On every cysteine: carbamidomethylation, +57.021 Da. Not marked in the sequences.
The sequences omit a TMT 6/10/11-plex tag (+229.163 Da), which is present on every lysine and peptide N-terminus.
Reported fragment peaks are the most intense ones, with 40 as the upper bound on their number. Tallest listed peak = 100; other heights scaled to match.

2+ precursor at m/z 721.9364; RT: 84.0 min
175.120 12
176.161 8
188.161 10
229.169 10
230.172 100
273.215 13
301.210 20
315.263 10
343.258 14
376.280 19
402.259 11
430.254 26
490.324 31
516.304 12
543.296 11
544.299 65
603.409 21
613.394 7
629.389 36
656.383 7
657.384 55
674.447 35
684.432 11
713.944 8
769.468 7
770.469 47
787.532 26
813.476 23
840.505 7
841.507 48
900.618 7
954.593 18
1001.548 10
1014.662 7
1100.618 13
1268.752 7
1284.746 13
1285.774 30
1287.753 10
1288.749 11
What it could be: {"LVNGAEITLQR": "90%"}
Molecular formula: C60[13C]4H112N17[15N]O19
Theoretical neutral mass: 1441.8456 Da
Precursor error: +8.8 ppm
Bond coverage: 6 of 10
Protein match: Helicase domain protein (Dhaf_0637, B8FV56)
Position in protein: 1157-1167
Observed mass: 1441.858 Da
Order not fixed by the main ion series: N3-G4, I7-Q10
Peak assignments:
175.120,y1
230.172,tag ion
315.263,a1
343.258,b1
613.394,b4
684.432,b5
813.476,b6
1001.548,y9
1100.618,y10
1268.752,b10
Probable co-eluting peptide: AENIIAINK, 2+, precursor 722.46. Ions: y1 376.280, b2 430.254, y2 490.324, b3 544.299, y3 603.409, b4 657.384, y4 674.447, b5 770.469, y5 787.532, b6 841.507, y6 900.618, b7 954.593, y7 1014.662

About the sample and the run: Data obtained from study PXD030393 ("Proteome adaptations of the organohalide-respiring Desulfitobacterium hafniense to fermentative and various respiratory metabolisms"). Derived from Desulfitobacterium hafniense DCB-2. Cell pellets sonicated, SDS-solubilised, FASP digestion with Lys-C/trypsin, TMT10plex labelling, pooled, OFF-Gel fractionation into 12 fractions; nano RP C18 LC on Orbitrap Fusion Lumos, top-speed DDA with HCD. Recorded for this sample: strain: DCB-2; material: cells; extract: OFF-Gel peptide fraction; fraction: 07. Proteolytic enzyme: trypsin. MS/MS on Orbitrap Fusion Lumos, fragmentation by HCD.